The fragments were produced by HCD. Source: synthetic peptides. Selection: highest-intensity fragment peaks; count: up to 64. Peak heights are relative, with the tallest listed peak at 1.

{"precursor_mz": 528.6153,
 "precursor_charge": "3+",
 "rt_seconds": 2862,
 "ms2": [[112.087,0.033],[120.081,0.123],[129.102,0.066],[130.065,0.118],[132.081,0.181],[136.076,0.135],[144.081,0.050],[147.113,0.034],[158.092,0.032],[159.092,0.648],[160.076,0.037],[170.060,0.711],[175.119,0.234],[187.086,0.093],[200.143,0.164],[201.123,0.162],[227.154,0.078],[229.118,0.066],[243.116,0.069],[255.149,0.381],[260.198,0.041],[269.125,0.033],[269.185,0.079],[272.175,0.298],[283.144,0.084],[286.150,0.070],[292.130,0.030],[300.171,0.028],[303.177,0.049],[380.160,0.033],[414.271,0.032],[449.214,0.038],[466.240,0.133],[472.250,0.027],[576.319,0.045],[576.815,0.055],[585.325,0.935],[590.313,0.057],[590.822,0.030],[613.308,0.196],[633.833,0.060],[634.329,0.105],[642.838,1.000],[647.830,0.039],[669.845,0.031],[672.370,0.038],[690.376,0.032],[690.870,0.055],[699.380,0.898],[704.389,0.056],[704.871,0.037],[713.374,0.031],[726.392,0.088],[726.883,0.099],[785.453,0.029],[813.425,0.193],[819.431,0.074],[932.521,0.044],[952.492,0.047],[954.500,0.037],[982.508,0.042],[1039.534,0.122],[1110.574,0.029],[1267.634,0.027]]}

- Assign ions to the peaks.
  immonium R-NH3 112.09, immonium F 120.08, immonium Y 136.08, y1-NH3 158.09, immonium W 159.09, y1 175.12, LS internal 201.12, LD internal 229.12, a2 272.18, y2-NH3 286.15, YQ internal 292.13, b2 300.17, y2 303.18, y3-NH3 449.21, y3 466.24, DLSR internal 472.25, y9-H2O++ 576.32, y9-NH3++ 576.82, y9++ 585.33, y4 613.31, y10-H2O++ 633.83, y10-NH3++ 634.33, y10++ 642.84, y11-H2O++ 690.38, y11-NH3++ 690.87, y11++ 699.38, y5 726.39, y6 813.43, y7-NH3 952.49, b8-NH3 954.50, y8-NH3 1039.53, y10-NH3 1267.63

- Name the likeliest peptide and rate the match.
  WLDLSRSLFYQR [confident]

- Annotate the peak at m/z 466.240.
  At m/z 466.240: y3, corresponding to the last 3 residues (YQR), charge 1+.

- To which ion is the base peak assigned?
  The peak at m/z 642.838 belongs to y10++, i.e. the last 10 residues (DLSRSLFYQR), charge 2+.

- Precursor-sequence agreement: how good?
  The calculated m/z comes out at 528.6158, for an error of -1.0 ppm.

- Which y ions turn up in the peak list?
  y1, y2, y3, y4, y5, y6, y9, y10 and y11.